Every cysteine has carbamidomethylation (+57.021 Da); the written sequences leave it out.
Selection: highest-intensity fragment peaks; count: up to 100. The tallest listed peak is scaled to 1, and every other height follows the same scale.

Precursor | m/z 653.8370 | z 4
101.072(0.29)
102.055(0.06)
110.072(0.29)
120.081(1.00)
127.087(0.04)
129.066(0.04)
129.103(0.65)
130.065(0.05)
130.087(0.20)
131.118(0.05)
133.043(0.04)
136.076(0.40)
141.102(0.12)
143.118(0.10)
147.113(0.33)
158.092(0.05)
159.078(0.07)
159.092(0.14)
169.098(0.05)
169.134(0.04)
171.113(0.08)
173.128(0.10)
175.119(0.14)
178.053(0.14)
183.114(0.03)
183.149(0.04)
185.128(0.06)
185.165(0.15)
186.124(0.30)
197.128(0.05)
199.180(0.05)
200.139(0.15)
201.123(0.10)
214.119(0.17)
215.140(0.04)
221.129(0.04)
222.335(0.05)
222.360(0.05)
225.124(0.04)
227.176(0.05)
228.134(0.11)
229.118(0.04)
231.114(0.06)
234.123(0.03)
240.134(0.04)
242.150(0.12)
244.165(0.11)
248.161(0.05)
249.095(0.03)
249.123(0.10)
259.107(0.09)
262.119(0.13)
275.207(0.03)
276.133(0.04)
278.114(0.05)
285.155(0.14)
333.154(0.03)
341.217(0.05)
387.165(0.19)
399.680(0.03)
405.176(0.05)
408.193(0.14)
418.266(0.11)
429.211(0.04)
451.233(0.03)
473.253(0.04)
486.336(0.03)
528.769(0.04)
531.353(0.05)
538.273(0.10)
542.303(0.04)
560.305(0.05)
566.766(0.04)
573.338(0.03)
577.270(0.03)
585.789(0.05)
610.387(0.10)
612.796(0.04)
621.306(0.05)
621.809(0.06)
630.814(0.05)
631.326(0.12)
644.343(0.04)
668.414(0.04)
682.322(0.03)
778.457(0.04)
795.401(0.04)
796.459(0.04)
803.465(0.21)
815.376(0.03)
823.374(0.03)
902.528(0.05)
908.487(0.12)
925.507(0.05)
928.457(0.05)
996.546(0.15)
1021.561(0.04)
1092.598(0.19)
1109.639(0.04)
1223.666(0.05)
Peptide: KSNAHYNLQNAFN[Deamidated]LAEQHLGLTK
Reliability: 0.75
Alternative assignments: KSNAHYNLQNAFNLAEQHLGLTK at M+1, 0.15; KSNAHYNLQN[Deamidated]AFNLAEQHLGLTK, 0.05
From protein: Spectrin beta chain, non-erythrocytic 1 (SPTBN1, Q01082)
Position in protein: 227-249
Fragment annotation, taking the likeliest candidate:
147.113	y1+
248.161	y2+
418.266	y4+
531.353	y5+
668.414	y6+
796.459	y7+
925.507	y8+
996.546	y9+
1109.639	y10+
621.809	y22++++
538.273	b5+
815.376	b7+
408.193	b7++
928.457	b8+
528.769	b9++
585.789	b10++
621.306	b11++
129.103	y1-H2O+
130.087	y1-NH3+
201.123	y4-NH3++
778.457	y7-H2O+
908.487	y8-NH3+
1092.598	y10-NH3+
399.680	b7-NH3++
577.270	b10-NH3++
612.796	b11-NH3++
333.154	int NAF
101.072	Imm-Q
102.055	Imm-E
110.072	Imm-H
120.081	Imm-F
136.076	Imm-Y

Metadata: Derived from Homo sapiens. Sample conditions: material: colon tissue; method: LC-MS/MS, Q Exactive HF. Digestion protease: trypsin. These are HCD spectra.